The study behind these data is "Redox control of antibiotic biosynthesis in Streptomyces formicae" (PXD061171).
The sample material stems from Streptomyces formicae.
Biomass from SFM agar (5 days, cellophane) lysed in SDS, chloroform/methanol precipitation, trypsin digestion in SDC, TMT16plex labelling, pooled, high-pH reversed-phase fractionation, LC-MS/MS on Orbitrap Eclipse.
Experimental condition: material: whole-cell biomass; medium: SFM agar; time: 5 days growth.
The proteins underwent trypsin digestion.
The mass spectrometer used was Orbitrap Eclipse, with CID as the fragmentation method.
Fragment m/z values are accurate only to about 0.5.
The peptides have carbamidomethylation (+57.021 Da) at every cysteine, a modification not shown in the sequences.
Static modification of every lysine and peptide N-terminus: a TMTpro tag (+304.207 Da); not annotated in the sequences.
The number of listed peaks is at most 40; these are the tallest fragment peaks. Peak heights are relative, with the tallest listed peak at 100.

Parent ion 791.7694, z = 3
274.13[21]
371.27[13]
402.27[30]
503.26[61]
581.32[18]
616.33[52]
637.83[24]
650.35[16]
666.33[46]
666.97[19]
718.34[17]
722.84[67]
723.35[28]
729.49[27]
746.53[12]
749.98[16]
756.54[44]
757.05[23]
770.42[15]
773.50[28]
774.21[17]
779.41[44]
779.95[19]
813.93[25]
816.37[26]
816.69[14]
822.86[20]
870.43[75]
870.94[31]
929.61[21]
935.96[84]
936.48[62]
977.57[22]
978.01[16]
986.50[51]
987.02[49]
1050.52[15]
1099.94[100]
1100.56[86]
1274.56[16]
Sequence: DNPETDGAGIGLLSLITQVR (confident, 99%)
PTMs: only the fixed ones; Calculated mass: 2372.2872 Da; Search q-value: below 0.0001; Neutral mass: 2372.286 Da; Order taken from the database: D1-T5, D6-G9
Peak assignments:
| m/z | ion |
|---|---|
| 1099.94 | b19²⁺ |
| 935.96 | b16²⁺ |
| 870.43 | b15-H2O²⁺ |
| 722.84 | b12²⁺ |
| 503.26 | y4 |
| 616.33 | y5 |
| 986.50 | b17²⁺ |
| 666.33 | b11²⁺ |
| 779.41 | b13²⁺ |
| 402.27 | y3 |
| 729.49 | y6 |
| 816.37 | y7 |
| 813.93 | b14-H2O²⁺ |
| 637.83 | b10²⁺ |
| 757.05 | y15²⁺ |
| 977.57 | y19²⁺ or b17-H2O²⁺ |
| 274.13 | y2 |
| 929.61 | y8 |
| 822.86 | b14²⁺ |
| 581.32 | b9²⁺ |
| 1274.56 | b10 |
| 1050.52 | b18²⁺ |
| 770.42 | b13-H2O²⁺ |